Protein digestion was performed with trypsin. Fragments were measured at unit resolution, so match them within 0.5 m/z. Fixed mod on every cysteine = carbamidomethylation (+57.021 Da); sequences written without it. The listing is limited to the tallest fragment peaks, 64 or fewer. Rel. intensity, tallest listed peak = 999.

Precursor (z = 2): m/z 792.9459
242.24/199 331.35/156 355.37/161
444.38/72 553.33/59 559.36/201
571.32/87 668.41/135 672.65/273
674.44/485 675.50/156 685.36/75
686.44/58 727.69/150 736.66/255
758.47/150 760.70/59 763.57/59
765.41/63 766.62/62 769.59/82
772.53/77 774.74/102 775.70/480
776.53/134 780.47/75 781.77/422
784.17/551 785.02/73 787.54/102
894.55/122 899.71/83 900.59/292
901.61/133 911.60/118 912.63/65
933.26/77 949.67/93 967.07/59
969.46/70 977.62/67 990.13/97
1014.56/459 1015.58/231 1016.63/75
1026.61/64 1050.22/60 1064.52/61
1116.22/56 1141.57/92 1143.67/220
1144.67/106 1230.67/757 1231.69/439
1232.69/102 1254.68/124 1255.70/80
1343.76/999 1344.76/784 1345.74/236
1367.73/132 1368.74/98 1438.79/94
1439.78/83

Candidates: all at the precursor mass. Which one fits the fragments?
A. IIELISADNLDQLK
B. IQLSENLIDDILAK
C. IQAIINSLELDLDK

B fits best.

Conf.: near certain
Marked peaks:
331.35  y3
444.38  y4
559.36  y5
674.44  y6
787.54  y7
900.59  y8
1014.56  y9
1143.67  y10
1230.67  y11
1343.76  y12
672.65  y12++
736.66  y13++
242.24  b2
355.37  b3
571.32  b5
685.36  b6
911.60  b8
1026.61  b9
1141.57  b10
1254.68  b11
1367.73  b12
1438.79  b13
727.69  y13-H2O++
553.33  b5-H2O
668.41  b6-NH3
780.47  b7-H2O
894.55  b8-NH3
784.17  precursor-H2O++
675.50  y6 13C
901.61  y8 13C
912.63  b8 13C
1015.58  y9 13C
1144.67  y10 13C
1231.69  y11 13C
1255.70  b11 13C
1344.76  y12 13C
1368.74  b12 13C
1439.78  b13 13C